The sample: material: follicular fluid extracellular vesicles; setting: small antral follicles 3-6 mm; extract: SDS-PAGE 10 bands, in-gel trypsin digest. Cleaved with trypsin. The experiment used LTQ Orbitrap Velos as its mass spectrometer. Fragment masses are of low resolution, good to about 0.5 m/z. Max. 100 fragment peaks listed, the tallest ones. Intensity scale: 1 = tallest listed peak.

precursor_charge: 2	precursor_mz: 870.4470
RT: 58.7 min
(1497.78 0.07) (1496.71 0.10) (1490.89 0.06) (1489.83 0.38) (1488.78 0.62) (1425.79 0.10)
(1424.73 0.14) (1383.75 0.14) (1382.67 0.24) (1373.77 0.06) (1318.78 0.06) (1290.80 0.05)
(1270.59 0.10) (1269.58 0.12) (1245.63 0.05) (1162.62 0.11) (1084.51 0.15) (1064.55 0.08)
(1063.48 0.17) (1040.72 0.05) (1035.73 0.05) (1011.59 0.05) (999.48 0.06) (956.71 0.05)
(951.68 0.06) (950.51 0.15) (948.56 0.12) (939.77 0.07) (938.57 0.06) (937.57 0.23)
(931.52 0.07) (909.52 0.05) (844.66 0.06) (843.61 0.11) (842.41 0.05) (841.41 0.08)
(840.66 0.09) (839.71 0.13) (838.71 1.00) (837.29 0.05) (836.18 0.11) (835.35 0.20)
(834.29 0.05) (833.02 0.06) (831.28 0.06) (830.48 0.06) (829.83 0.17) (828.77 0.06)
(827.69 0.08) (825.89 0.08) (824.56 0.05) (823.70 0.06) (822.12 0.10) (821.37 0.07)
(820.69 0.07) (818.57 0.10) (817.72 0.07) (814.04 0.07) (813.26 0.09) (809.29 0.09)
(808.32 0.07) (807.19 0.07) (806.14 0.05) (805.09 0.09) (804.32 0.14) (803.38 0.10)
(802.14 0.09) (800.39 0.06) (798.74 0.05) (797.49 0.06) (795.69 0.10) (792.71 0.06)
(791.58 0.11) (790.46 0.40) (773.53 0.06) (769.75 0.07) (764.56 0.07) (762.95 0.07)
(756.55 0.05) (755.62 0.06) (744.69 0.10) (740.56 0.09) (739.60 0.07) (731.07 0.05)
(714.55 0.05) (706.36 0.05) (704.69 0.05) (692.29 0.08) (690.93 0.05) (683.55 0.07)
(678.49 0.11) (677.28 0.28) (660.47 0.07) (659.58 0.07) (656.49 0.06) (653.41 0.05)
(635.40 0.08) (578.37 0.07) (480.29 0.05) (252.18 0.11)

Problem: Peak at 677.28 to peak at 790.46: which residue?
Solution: The distance between the peaks is 113.18, which fits the residue mass of leucine or isoleucine (L/I), 113.08.

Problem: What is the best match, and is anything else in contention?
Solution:
  HNPTGAVLFM[+15.9949]GQINKP, probability 99%

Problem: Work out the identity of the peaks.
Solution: b2 = 252.18 | b6 = 578.37 | b12++ = 635.40 | y6 = 656.49 | b7 = 677.28 | b8 = 790.46 | b8 M+1 = 791.58 | y15++ = 802.14 | y7 = 803.38 | a9 = 909.52 | b9 = 937.57 | b9 M+1 = 938.57 | y8 = 950.51 | y8 M+1 = 951.68 | y9 = 1063.48 | y9 M+1 = 1064.55 | b10 = 1084.51 | y10 = 1162.62 | b12 = 1269.58 | b12 M+1 = 1270.59 | y12 = 1290.80 | y13-H2O = 1373.77 | b13 = 1382.67 | b13 M+1 = 1383.75 | y14 = 1488.78 | y14 M+1 = 1489.83 | b14 = 1496.71 | b14 M+1 = 1497.78